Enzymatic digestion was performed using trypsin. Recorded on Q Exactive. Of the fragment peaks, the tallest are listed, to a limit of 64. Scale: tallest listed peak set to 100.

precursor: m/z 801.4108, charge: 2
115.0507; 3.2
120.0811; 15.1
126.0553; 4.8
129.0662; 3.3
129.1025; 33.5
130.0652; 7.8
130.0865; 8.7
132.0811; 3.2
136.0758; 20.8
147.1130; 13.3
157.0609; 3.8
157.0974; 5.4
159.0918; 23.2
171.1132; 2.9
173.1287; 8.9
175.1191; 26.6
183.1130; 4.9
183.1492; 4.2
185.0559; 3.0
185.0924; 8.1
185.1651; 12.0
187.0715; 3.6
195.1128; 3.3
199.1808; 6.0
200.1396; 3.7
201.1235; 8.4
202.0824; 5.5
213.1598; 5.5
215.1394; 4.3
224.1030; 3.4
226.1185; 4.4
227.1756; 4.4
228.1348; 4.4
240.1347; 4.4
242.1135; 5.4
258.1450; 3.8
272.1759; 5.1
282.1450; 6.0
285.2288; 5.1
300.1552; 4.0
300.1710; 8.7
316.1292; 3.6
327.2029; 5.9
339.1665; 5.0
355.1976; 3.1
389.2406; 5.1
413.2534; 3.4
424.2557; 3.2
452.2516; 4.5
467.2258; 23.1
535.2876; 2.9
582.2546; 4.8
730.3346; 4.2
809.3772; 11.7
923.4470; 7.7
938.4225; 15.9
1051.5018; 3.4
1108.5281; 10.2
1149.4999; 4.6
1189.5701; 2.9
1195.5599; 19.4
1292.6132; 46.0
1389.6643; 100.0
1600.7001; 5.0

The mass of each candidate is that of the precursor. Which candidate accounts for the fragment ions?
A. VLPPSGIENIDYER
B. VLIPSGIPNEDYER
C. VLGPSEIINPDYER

Chosen: A (VLPPSGIENIDYER). b and y ions matched to peaks: 11 for A, 5 for B and 5 for C.

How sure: secure
Fragment assignments:
175.1191: y1+
467.2258: y3+
582.2546: y4+
809.3772: y6+
938.4225: y7+
1051.5018: y8+
1108.5281: y9+
1195.5599: y10+
1292.6132: y11+
1389.6643: y12+
213.1598: b2+
185.1651: a2+
157.0974: PS-CO internal
171.1132: GI internal
185.0924: PS internal
195.1128: PP internal
200.1396: NI-CO internal
224.1030: PSG-H2O internal
228.1348: NI internal
240.1347: SGI-H2O internal
242.1135: PSG internal
258.1450: SGI internal
282.1450: PPS internal
300.1552: GIE internal
339.1665: PPSG internal
355.1976: PSGI internal
452.2516: PPSGI internal
136.0758: imm Y